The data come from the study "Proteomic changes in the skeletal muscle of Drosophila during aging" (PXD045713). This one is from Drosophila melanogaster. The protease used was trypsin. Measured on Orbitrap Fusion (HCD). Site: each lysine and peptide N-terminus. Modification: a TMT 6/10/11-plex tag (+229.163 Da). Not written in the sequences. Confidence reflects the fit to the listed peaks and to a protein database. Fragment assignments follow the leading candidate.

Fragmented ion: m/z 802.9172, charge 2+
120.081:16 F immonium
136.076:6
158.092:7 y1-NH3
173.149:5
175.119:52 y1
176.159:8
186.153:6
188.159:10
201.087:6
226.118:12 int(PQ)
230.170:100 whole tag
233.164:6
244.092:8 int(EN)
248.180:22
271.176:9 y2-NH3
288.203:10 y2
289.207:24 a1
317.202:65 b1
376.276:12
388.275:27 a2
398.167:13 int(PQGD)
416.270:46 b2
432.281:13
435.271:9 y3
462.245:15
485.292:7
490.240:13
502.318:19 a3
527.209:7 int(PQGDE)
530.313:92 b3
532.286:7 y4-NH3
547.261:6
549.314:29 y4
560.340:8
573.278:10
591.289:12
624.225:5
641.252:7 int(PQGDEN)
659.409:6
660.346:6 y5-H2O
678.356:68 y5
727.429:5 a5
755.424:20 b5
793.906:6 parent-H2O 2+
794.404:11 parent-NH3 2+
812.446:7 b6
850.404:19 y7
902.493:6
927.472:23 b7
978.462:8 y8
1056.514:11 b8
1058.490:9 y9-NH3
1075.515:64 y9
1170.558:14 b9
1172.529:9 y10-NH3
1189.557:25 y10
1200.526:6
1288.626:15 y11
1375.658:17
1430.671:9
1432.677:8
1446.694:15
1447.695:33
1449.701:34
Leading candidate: SVNPQGDENFIR - near certain, 99%
PTMs: only the fixed ones; Elemental formula: C66[13C]4H110N19[15N]O23; Theoretical neutral mass: 1603.8157 Da; Precursor error: +2.6 ppm; Share of listed intensity explained: 74%; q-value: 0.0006; Species: Drosophila melanogaster; Observed mass: 1603.820 Da; Residues the ladder does not order: none